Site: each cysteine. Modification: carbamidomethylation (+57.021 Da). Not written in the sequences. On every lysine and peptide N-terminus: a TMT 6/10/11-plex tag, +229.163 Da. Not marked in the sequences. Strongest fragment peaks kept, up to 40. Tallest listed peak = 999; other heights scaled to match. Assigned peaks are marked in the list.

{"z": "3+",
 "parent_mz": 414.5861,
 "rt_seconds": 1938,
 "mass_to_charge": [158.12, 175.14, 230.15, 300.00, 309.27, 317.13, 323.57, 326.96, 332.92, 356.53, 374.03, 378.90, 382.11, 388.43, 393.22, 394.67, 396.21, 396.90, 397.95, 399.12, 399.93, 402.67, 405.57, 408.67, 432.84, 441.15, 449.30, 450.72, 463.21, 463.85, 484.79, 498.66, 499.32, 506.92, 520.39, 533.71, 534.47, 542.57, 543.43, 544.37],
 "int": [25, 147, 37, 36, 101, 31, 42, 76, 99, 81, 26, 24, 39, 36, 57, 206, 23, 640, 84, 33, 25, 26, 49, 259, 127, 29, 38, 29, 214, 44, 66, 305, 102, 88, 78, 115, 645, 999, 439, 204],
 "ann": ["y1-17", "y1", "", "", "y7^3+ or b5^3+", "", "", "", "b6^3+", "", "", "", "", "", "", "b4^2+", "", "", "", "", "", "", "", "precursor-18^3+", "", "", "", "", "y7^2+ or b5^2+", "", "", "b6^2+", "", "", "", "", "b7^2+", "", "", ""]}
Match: SKGGHAAR, 95%
Modified residues: only the fixed ones | Chemical formula: C47[13C]8H94N16[15N]2O14 | Share of listed intensity explained: 35% | Bond coverage: 3 of 7 | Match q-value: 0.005 | Organism: Rattus norvegicus | Observed mass: 1240.736 Da | Order taken from the database: S1-G4, H5-A6

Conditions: Sample source (organism): Rattus norvegicus. Rats were fed a choline-deficient L-amino acid-defined (CDAA) diet with cholesterol to induce NASH or a choline-supplemented (CSAA) control diet, and liver and plasma were profiled by TMT proteomics at 12 weeks to find fibrosis-predictive plasma biomarkers. Healthy and diseased animals were distributed equally across TMT plexes, and the results were integrated with liver RNA-Seq and histology. Experimental condition: strain: Han Wistar (RjHan:WI); time: 12 weeks on diet; diet: CDAA and CSAA animals mixed in one TMT plex. Protease for the digest: trypsin. Tandem mass spectra were obtained on Orbitrap Fusion Lumos by means of CID fragmentation. Fragment tolerance: 0.5 m/z.